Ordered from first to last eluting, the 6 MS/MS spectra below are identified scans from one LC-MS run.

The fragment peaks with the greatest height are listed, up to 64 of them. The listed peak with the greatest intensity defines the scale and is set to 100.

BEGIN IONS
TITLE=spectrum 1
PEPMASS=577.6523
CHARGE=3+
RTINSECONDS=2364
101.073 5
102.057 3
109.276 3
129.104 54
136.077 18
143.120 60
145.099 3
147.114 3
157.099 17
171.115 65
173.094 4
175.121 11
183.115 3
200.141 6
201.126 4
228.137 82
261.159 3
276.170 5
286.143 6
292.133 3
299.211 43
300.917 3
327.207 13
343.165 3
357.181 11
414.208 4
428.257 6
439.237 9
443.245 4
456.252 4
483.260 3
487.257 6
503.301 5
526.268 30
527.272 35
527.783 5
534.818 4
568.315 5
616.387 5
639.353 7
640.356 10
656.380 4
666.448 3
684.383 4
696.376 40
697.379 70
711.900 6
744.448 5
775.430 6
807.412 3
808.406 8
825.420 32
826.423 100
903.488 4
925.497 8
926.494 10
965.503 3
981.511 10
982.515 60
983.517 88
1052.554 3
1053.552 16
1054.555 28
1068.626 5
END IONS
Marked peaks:
- a2, 101.073
- Y immonium, 136.077
- y1, 175.121
- b3, 292.133
- y4, 503.301
- y9(2+), 534.818
- y5, 616.387
- y11(2+), 656.380
- y12-17(2+), 711.900
- y6, 744.448
- y9, 1068.626
Assignment: GAYQDKPQVQITNLR, probable
Further peaks fit a co-eluting peptide: VAGVEGISYTR/2 at m/z 576.31, with b2 171.115, b3 228.137, y2 276.170, b4 327.207, y3 439.237, b5 456.252, y4 526.268, y5 639.353, y6 696.376, y7 825.420, y9 981.511, y10 1052.554

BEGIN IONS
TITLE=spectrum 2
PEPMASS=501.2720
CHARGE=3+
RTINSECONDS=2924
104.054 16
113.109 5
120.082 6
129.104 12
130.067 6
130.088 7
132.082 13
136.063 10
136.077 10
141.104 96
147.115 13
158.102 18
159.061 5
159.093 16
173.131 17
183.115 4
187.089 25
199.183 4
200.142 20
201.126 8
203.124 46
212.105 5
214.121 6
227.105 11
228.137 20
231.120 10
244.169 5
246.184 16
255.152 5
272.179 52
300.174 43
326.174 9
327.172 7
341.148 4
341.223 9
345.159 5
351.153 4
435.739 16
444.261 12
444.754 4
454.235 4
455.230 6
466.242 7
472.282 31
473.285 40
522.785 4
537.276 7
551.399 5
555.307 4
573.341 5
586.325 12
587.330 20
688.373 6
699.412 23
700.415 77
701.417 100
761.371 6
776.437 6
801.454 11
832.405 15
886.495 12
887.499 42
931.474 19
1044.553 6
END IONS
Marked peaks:
- M immonium, 104.054
- F immonium, 120.082
- y1-18, 129.104
- y1-17, 130.088
- y1, 147.115
- y3(2+), 183.115
- y2-18, 200.142
- y2-17, 201.126
- a2, 203.124
- b2, 231.120
- b3, 345.159
- y9(2+), 466.242
- y10(2+), 522.785
- y5, 537.276
- y7, 761.371
- y8, 832.405
- y9, 931.474
- y10, 1044.553
Assignment: MVNLIVASHGDFAK, secure

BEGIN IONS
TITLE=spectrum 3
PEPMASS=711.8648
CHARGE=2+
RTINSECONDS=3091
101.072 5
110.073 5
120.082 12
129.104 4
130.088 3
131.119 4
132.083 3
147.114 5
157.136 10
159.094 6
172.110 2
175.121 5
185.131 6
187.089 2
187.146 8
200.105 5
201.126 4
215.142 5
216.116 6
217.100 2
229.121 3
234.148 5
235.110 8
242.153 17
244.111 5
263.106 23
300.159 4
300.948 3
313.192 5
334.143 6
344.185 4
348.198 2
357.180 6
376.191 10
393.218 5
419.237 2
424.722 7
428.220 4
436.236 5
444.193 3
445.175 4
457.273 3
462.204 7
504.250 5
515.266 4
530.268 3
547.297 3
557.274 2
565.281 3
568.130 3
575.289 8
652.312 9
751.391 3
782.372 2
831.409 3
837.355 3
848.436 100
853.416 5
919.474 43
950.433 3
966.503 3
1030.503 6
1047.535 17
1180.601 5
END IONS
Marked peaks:
- Q immonium, 101.072
- F immonium, 120.082
- internal-QA-28, 172.110
- y1, 175.121
- internal-QA, 200.105
- internal-DI-28, 201.126
- internal-DI, 229.121
- a2, 235.110
- internal-IQ, 242.153
- b2, 263.106
- internal-IQA, 313.192
- a3, 348.198
- internal-DIQ, 357.180
- b3, 376.191
- y7(2+), 424.722
- internal-DIQA, 428.220
- y3, 436.236
- b4, 504.250
- y9-18(2+), 515.266
- a5, 547.297
- b5-18, 557.274
- y4, 565.281
- b5, 575.289
- y5, 652.312
- y7-17, 831.409
- y7, 848.436
- y8, 919.474
- y9-17, 1030.503
- y9, 1047.535
Assignment: FDIQAPVSEFNR, secure
Further peaks fit a co-eluting peptide: TIELIASENFASK/2 at m/z 711.88, with y1 147.114, b2 215.142, y2 234.148, b3 344.185, b4 457.273, y7 782.372, y8 853.416, y9 966.503

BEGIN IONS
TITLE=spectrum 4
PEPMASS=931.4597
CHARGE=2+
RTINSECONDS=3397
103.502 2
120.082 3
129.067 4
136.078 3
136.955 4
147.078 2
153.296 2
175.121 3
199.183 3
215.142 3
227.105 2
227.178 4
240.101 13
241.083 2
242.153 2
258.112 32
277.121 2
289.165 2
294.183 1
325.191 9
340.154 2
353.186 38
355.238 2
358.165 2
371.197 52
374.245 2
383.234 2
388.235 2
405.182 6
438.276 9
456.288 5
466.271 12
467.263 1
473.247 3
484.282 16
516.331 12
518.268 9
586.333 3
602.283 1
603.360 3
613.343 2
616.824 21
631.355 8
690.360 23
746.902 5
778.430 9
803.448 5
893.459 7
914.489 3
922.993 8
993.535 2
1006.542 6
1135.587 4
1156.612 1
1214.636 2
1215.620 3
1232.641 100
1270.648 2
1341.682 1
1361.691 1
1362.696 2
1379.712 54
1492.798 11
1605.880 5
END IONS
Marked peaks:
- F immonium, 120.082
- Y immonium, 136.078
- a2, 215.142
- y2, 294.183
- b3-18, 340.154
- b3, 358.165
- y5-18, 603.360
- y9, 993.535
- y10, 1156.612
- y11, 1270.648
- y12, 1341.682
Assignment: EIDYANYDASVEVVFK, probable

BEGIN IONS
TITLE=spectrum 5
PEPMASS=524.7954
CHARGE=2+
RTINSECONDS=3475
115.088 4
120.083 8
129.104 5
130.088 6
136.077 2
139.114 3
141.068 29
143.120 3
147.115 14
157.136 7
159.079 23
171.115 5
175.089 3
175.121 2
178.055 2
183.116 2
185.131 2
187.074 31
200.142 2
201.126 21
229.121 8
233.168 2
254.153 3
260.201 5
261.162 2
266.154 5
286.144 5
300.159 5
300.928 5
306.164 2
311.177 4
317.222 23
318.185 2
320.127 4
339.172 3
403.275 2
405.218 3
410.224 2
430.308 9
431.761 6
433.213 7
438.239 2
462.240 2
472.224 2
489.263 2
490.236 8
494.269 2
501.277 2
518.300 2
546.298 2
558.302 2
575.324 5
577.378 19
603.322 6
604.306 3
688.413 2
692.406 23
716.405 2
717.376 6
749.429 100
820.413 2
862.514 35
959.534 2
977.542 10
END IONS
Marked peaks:
- F immonium, 120.083
- y1-18, 129.104
- y1-17, 130.088
- internal-LG-28, 143.120
- y1, 147.115
- a2, 159.079
- internal-LG, 171.115
- b2, 187.074
- internal-DL-28, 201.126
- internal-DL, 229.121
- internal-FL-28, 233.168
- y2, 260.201
- internal-FL, 261.162
- internal-DLG, 286.144
- b3, 300.159
- y3, 317.222
- internal-FLG, 318.185
- internal-GDF, 320.127
- b4-18, 339.172
- y4, 430.308
- y8(2+), 431.761
- internal-LGDF, 433.213
- y5, 577.378
- y6, 692.406
- y7, 749.429
- y8, 862.514
- y9-18, 959.534
- y9, 977.542
Assignment: ADLGDFLGIK, secure

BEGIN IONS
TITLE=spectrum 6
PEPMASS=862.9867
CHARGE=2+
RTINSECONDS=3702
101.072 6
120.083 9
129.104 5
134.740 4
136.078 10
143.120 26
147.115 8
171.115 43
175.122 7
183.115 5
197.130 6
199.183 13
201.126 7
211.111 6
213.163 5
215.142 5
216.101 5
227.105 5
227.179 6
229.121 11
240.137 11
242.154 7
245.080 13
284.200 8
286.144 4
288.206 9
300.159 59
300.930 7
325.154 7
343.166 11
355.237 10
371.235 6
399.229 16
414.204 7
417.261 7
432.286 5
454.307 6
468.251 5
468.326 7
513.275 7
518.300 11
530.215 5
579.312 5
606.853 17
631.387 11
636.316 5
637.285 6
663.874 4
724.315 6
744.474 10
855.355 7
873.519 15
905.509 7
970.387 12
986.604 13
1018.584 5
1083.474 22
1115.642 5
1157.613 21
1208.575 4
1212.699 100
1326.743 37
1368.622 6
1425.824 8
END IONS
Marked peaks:
- a2, 143.120
- b2, 171.115
- y1, 175.122
- internal-LT-18, 197.130
- internal-IL-28, 199.183
- internal-VE-28, 201.126
- internal-VE-18, 211.111
- internal-LT, 215.142
- internal-PE, 227.105
- internal-IL, 227.179
- internal-VE, 229.121
- y2, 288.206
- b3, 300.159
- internal-EVN-18, 325.154
- internal-EVN, 343.166
- a4, 371.235
- b4, 399.229
- b5, 513.275
- y4, 518.300
- y10(2+), 606.853
- y5, 631.387
- y11(2+), 663.874
- y6, 744.474
- y7, 873.519
- y8, 986.604
- y9, 1115.642
- y10, 1212.699
- y11, 1326.743
- y12, 1425.824
Assignment: AVEVNPELEILTEIR, secure

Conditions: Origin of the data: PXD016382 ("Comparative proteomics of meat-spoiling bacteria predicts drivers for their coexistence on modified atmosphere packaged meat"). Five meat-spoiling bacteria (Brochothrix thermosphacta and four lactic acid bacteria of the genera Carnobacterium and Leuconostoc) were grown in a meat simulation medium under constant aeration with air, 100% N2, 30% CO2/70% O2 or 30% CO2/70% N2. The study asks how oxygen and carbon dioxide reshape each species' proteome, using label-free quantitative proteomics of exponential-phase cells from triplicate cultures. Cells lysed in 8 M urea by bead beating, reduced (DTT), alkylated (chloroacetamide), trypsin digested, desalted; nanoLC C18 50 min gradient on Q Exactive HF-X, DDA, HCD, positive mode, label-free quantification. Digested with trypsin. Fragment spectra were generated by HCD and measured on Q Exactive HF-X.